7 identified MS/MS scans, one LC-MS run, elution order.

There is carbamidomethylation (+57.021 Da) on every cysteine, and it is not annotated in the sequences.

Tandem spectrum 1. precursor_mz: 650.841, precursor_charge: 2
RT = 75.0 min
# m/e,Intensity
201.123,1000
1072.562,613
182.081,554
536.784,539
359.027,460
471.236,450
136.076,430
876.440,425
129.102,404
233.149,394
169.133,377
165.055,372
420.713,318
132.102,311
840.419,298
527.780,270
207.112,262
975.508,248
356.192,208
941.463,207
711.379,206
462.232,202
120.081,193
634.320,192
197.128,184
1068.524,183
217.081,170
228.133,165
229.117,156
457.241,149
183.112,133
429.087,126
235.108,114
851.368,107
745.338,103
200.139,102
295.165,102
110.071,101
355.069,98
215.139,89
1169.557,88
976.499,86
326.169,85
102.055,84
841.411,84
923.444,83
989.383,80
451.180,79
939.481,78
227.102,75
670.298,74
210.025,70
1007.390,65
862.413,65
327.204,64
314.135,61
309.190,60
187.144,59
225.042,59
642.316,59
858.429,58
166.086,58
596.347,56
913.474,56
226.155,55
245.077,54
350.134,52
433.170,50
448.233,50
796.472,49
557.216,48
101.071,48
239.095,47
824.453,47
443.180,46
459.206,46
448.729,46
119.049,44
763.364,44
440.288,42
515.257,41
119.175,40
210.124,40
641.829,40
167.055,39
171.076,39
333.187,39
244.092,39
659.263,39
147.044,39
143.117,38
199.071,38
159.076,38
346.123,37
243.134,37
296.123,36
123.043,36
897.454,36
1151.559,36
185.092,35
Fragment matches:
ion	m/z
y(1) +L	132.102
y(2) +T	233.149
y(8)	876.440
y(9) +V	975.508
y(10) +P	1072.562
y(10)++	536.784
b(2) +DL	229.117
b(3) +P	326.169
b(8)	824.453
b(9) +D	939.481
b(10) +E	1068.524
y(2)-H2O	215.139
y(4)-H2O	459.206
y(8)-H2O	858.429
y(10)-H2O++	527.780
b(11)-H2O	1151.559
a(2)	201.123
precursor-H2O++	641.829
precursor-NH3++	642.316
internal DET	346.123
internal PVGRSV	596.347
imm(E)	102.055
Rank 1: DLPVGRSVDETL
Posterior probability: 0.99
Other candidates: -
Modifications: none
Neutral mass: 1299.667 Da
Termini: one end was not made by the enzyme
Residues the ladder does not order: D1-L2, G5-V8

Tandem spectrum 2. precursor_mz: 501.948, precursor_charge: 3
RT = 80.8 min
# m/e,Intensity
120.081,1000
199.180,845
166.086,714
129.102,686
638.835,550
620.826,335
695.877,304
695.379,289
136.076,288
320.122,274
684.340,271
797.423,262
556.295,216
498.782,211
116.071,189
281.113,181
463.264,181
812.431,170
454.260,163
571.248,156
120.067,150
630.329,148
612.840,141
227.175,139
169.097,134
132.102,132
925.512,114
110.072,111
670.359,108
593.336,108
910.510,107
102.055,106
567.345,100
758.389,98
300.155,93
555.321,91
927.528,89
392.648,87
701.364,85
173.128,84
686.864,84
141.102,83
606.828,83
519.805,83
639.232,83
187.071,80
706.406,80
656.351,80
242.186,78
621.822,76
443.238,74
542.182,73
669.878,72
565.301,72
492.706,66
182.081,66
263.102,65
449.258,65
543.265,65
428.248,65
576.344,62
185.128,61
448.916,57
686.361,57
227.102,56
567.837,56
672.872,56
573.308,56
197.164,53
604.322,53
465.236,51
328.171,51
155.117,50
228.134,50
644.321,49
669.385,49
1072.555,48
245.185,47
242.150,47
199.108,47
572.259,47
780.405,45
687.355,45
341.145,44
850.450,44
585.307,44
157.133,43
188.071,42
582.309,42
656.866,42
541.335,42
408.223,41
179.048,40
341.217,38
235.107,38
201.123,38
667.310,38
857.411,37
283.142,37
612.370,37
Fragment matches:
ion	m/z
y(1) +F	166.086
y(2) +D	281.113
y(4) +LA	465.236
y(5) +K	593.336
y(6) +L	706.406
y(11)++	638.835
y(12)++ +I	695.379
b(2) +LI	227.175
b(3) +N	341.217
b(7)	797.423
b(8) +L	910.510
b(9)++ +K	519.805
b(10)++ +L	576.344
b(12)++ +AD	669.385
y(2)-H2O	263.102
y(10)-NH3++	573.308
y(11)-NH3++	630.329
y(12)-H2O++	686.361
y(12)-NH3++	686.864
b(7)-NH3	780.405
b(10)-H2O++	567.345
b(10)-NH3++	567.837
a(2)	199.180
internal LA-CO	157.133
internal LA	185.128
internal GE	187.071
internal IN	228.134
internal LK	242.186
internal GEL	300.155
internal RNG	328.171
internal GELK	428.248
imm(E)	102.055
imm(F)	120.081
y(12)++ isotope	695.877
Rank 1: LINRNGELKLADF with an M+1 precursor
Posterior probability: 0.99
Other candidates: -
Modifications: none
Neutral mass: 1502.822 Da (M+1 peak)
Residues the ladder does not order: R4-E7

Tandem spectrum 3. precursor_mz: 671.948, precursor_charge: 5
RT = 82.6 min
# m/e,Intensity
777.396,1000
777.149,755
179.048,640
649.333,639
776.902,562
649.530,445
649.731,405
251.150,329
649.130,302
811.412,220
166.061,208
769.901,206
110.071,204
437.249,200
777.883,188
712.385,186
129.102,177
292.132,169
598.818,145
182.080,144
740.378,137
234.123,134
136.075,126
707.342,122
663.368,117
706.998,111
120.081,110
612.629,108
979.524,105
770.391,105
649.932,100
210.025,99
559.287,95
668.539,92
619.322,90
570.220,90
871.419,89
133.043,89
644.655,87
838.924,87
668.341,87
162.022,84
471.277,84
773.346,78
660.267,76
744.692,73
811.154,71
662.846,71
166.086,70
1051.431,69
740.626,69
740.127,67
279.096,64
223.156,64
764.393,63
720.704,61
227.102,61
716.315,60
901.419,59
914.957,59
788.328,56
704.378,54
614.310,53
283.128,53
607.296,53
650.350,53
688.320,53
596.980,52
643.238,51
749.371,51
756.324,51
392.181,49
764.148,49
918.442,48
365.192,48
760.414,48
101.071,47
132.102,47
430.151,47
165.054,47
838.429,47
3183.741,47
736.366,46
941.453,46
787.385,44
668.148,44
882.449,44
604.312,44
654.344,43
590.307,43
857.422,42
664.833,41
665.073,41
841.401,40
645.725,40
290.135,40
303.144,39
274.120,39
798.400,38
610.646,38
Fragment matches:
ion	m/z
y(1) +L	132.102
y(8)++	437.249
y(11)++ +PPE	598.818
y(12)++ +Q	662.846
y(13)++ +V	712.385
y(14)++ +D	769.901
y(15)++ +H	838.429
y(15)+++	559.287
y(16)++ +C	918.442
y(16)+++	612.629
y(19)+++ +GPE	706.998
y(20)+++ +I	744.692
y(21)+++ +K	787.385
y(28)^5	649.130
b(2) +IH	251.150
b(7)	882.449
b(13)++	760.414
b(16)+++ +CHD	644.655
y(11)-NH3++	590.307
y(12)-NH3++	654.344
a(2)	223.156
precursor-H2O^5	668.148
precursor-NH3^5	668.341
imm(Q)	101.071
imm(H)	110.071
imm(F)	120.081
imm(C(cam))	133.043
y(28)^5 isotope	649.333
y(28)^5 2nd isotope	649.530
y(28)^5 3rd isotope	649.731
precursor-NH3^5 isotope	668.539
y(15)++ isotope	838.924
Rank 1: IHFNVRDIKIGPECHDVQPPEGRSRDGLL with an M+1 precursor
Posterior probability: 0.90
Other candidates: -
Modifications: only the fixed ones
Neutral mass: 3354.704 Da (M+1 peak)
Residues the ladder does not order: F3-D7, G11-E13, P19-E21, G22-L28

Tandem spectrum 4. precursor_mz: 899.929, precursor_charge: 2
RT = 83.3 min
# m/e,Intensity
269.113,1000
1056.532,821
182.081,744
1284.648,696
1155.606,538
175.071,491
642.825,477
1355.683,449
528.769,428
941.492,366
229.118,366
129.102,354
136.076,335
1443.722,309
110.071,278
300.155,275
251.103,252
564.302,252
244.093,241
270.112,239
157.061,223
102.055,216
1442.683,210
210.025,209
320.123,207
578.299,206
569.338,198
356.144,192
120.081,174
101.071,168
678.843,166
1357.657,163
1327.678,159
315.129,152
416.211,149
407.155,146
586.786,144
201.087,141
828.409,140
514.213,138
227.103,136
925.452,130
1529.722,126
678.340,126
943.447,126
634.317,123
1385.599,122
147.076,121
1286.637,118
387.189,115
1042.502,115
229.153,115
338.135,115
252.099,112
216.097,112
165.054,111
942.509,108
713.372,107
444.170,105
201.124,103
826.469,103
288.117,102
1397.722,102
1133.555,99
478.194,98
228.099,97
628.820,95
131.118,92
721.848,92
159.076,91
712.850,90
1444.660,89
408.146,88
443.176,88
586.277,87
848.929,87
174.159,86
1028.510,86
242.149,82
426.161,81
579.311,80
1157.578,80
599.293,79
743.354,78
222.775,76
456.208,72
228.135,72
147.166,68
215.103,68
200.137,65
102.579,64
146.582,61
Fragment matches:
ion	m/z
y(1) +Y	182.081
y(2) +S	269.113
y(3) +S	356.144
y(4) +S	443.176
y(5) +A	514.213
y(13)	1385.599
b(2) +LD	229.118
b(3) +A	300.155
b(5) +IR	569.338
b(8) +SGL	826.469
b(9) +D	941.492
b(10) +D	1056.532
b(10)++	528.769
b(11) +V	1155.606
b(11)++	578.299
b(12) +E	1284.648
b(12)++	642.825
b(13) +A	1355.683
b(13)++	678.340
b(14) +S	1442.683
b(14)++	721.848
b(15) +S	1529.722
y(2)-H2O	251.103
y(3)-H2O	338.135
b(12)-NH3++	634.317
b(14)-H2O++	712.850
a(2)	201.124
a(13)	1327.678
internal SS-CO	147.076
internal SS-H2O	157.061
internal AS	159.076
internal SS	175.071
internal EA	201.087
internal DV	215.103
internal EAS	288.117
internal VEAS	387.189
imm(E)	102.055
imm(Y)	136.076
b(13)++ isotope	678.843
Rank 1: LDAIRSGLDDVEASSSY with an M+1 precursor
Posterior probability: 0.99
Other candidates: -
Modifications: none
Neutral mass: 1797.843 Da (M+1 peak)
Residues the ladder does not order: L1-D2, S6-L8

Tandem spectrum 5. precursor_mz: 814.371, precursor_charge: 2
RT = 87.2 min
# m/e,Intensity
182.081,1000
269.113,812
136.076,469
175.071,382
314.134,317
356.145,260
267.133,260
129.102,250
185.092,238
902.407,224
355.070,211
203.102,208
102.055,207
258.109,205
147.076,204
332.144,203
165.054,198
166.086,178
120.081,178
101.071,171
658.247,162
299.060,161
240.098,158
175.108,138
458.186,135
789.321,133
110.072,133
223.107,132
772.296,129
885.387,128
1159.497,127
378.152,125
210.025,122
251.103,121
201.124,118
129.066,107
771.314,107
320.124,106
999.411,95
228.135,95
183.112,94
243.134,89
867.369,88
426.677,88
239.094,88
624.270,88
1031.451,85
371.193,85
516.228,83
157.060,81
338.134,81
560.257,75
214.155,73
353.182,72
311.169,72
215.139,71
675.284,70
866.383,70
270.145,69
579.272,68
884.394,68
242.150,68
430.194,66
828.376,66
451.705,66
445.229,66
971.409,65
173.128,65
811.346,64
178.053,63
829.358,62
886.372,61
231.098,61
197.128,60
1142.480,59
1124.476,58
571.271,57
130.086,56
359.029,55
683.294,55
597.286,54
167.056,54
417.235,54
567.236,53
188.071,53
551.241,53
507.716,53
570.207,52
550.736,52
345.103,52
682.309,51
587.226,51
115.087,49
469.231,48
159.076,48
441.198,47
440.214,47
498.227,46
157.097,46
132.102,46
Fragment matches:
ion	m/z
y(1) +Y	182.081
y(2) +S	269.113
y(3) +S	356.145
y(4) +I	469.231
y(5) +Q	597.286
b(2) +TT	203.102
b(3) +E	332.144
b(4) +I	445.229
b(5) +D	560.257
b(6) +N(deam)	675.284
b(7) +N	789.321
b(8) +I	902.407
b(9) +E	1031.451
b(10) +Q	1159.497
y(2)-H2O	251.103
y(3)-H2O	338.134
y(5)-H2O	579.272
b(2)-H2O	185.092
b(3)-H2O	314.134
b(6)-NH3	658.247
b(7)-H2O	771.314
b(7)-NH3	772.296
b(8)-H2O	884.394
b(8)-NH3	885.387
b(10)-NH3	1142.480
a(2)	175.108
a(4)	417.235
internal SS-CO	147.076
internal SS-H2O	157.060
internal IS-CO	173.128
internal SS	175.071
internal IS-H2O	183.112
internal IS	201.124
internal QI-CO	214.155
internal EI-CO	215.139
internal NI	228.135
internal TE	231.098
internal EQ-H2O	240.098
internal QI	242.150
internal EI	243.134
internal EQ	258.109
internal DN(deam)N	345.103
internal IEQ-H2O	353.182
internal IEQ	371.193
internal IDN(deam)N	458.186
imm(Q)	101.071
imm(E)	102.055
imm(Y)	136.076
Rank 1: TTEIDN(deam)NIEQISSY
Posterior probability: 0.90
Other candidates: TTEIDNN(deam)IEQISSY 0.05
Modifications: deamidation on N6
Neutral mass: 1626.727 Da
Residues the ladder does not order: none

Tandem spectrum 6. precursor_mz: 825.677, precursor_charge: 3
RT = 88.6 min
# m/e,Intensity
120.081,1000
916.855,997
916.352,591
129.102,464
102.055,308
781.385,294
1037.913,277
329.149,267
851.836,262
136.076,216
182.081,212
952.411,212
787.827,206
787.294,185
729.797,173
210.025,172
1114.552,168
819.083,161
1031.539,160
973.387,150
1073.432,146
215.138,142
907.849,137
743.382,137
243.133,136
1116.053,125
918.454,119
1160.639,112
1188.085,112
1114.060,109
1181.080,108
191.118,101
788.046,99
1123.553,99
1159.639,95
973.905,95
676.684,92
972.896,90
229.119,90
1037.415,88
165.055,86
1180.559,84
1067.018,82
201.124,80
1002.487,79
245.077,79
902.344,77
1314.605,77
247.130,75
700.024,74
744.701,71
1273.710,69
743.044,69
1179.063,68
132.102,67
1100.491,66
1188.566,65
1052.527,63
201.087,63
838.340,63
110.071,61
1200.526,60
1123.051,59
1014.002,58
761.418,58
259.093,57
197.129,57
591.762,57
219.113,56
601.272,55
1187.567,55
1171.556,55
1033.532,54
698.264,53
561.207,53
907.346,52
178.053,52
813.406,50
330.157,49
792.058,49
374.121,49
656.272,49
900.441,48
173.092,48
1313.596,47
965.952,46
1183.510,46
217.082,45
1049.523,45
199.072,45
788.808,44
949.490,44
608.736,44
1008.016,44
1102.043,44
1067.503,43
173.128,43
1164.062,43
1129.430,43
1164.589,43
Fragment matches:
ion	m/z
y(1) +Y	182.081
y(2) +F	329.149
b(4)	561.207
b(5) +H	698.264
b(9)	1129.430
b(10)++ +S	608.736
b(12)++ +LE	729.797
b(14)++ +DE	851.836
b(15)++ +E	916.352
b(16)++ +I	972.896
b(17)++ +E	1037.415
b(11)-H2O++	656.272
b(15)-H2O++	907.346
internal EDE	374.121
imm(E)	102.055
imm(H)	110.071
imm(F)	120.081
imm(Y)	136.076
b(15)-H2O++ isotope	907.849
b(15)++ isotope	916.855
b(17)++ isotope	1037.913
Rank 1: RECDHSQTDSLEDEEIEAFY with an M+2 precursor
Posterior probability: 0.99
Other candidates: -
Modifications: only the fixed ones
Neutral mass: 2474.009 Da (M+2 peak)
Residues the ladder does not order: R1-D4, S6-D9, L11-E12, D13-E14

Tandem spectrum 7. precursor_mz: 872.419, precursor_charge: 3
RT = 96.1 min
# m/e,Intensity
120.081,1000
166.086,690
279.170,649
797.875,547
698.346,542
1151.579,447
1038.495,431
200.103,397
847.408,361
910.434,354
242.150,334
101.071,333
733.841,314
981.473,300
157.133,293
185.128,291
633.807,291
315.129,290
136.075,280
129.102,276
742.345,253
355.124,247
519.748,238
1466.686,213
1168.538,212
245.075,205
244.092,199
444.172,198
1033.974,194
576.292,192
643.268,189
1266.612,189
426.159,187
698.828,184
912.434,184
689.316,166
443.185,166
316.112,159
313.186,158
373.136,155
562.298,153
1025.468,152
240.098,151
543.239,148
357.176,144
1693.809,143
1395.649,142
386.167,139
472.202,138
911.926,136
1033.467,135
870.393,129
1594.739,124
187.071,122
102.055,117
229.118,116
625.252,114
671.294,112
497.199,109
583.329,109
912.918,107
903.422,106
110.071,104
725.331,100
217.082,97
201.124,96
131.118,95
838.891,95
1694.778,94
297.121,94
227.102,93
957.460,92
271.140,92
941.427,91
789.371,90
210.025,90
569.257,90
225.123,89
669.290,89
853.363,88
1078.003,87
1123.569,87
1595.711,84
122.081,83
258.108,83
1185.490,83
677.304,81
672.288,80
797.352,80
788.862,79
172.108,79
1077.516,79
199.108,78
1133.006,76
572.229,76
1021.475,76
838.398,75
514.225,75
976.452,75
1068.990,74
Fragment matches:
ion	m/z
y(1) +F	166.086
y(2) +L	279.170
b(2) +LQ	242.150
b(3) +A	313.186
b(5) +NR	583.329
b(8) +DPD	910.434
b(9) +A	981.473
b(10) +G	1038.495
b(10)++	519.748
b(11) +I	1151.579
b(11)++	576.292
b(12) +D	1266.612
b(12)++	633.807
b(13) +E	1395.649
b(14) +A	1466.686
b(14)++	733.841
b(15) +Q	1594.739
b(15)++	797.875
b(16) +V	1693.809
b(16)++	847.408
b(17)++ +E	911.926
b(19)++ +QD	1033.467
b(20)++ +A	1068.990
b(22)++ +QA	1168.538
y(8)-H2O	903.422
b(2)-NH3	225.123
b(10)-NH3	1021.475
b(13)-H2O++	689.316
b(14)-NH3++	725.331
b(15)-H2O++	788.862
b(16)-H2O++	838.398
b(16)-NH3++	838.891
internal AL-CO	157.133
internal QA-CO	172.108
internal AL	185.128
internal DA	187.071
internal QA	200.103
internal ID-CO	201.124
internal DE-CO	217.082
internal ID	229.118
internal EQ-H2O	240.098
internal QD	244.092
internal DE	245.075
internal EQ	258.108
internal AQA	271.140
internal QDA	315.129
internal DEA	316.112
internal EQD-H2O	355.124
internal QVE	357.176
internal EQD	373.136
internal DAQA	386.167
internal QDAQ	443.185
internal DEAQ	444.172
internal VEQD	472.202
internal PDAGID	569.257
imm(Q)	101.071
imm(E)	102.055
imm(F)	120.081
b(17)++ isotope	912.434
b(19)++ isotope	1033.974
Rank 1: LQANRDPDAGIDEAQVEQDAQALF with an M+1 precursor
Posterior probability: 0.99
Other candidates: -
Modifications: none
Neutral mass: 2614.235 Da (M+1 peak)
Residues the ladder does not order: L1-Q2, N4-R5, D6-D8, Q18-D19, Q21-A22

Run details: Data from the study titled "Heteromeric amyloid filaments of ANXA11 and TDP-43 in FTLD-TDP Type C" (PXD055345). Source species: Homo sapiens. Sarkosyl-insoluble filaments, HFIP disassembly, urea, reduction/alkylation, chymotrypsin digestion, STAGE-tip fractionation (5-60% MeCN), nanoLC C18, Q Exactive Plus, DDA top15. Recorded for this sample: material: prefrontal cortex, sarkosyl-insoluble filament extract; clinical group: FTLD-TDP type C; extract: sarkosyl-insoluble, chymotrypsin digest; fraction: 1. The proteins were cleaved with chymotrypsin. MS2 spectra: HCD, acquired on Q Exactive Plus.